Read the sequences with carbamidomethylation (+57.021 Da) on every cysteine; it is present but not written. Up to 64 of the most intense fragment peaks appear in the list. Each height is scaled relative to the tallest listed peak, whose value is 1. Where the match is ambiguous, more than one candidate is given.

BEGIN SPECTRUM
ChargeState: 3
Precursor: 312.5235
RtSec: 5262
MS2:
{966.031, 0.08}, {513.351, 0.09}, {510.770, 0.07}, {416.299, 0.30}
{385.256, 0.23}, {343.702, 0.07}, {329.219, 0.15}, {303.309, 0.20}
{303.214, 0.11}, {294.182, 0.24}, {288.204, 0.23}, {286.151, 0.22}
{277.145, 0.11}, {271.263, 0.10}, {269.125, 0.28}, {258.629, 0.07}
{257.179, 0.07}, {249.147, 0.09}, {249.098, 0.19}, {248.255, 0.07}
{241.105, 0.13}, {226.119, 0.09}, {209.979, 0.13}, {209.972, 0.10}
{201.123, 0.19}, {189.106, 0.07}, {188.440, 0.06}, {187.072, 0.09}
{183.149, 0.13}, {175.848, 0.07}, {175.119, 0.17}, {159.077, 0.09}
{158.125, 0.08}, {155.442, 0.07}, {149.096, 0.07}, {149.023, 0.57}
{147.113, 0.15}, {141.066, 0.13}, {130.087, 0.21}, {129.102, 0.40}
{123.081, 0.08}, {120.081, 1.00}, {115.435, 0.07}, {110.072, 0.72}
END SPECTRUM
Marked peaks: y(1) +K (147.113) | y(2) +R (303.214) | y(3) +L (416.299) | y(4) +P (513.351) | y(4)²⁺ (257.179) | b(2) +ER (286.151) | y(1)-H2O (129.102) | y(1)-NH3 (130.087) | b(2)-NH3 (269.125) | imm(H) (110.072)
Peptide candidates:
* ERHPLRK: 0.98
Chemical formula: C40H70N16O10; Monoisotopic mass: 934.5461 Da; Error: +2.8 ppm; Cleavages seen: 5 of 6; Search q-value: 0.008; Source protein: Carbonyl reductase [NADPH] 2 (Cbr2, P08074); Location: 202-208; Species: Mus musculus

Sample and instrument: The sample material stems from Mus musculus. Recorded for this sample: strain: C57BL/6J; material: isolated lung alveolar type 2 cells; genotype: Sftpc I73T knock-in (I73T/CreERT). Proteolysis: trypsin. Measured on Q Exactive HF (HCD).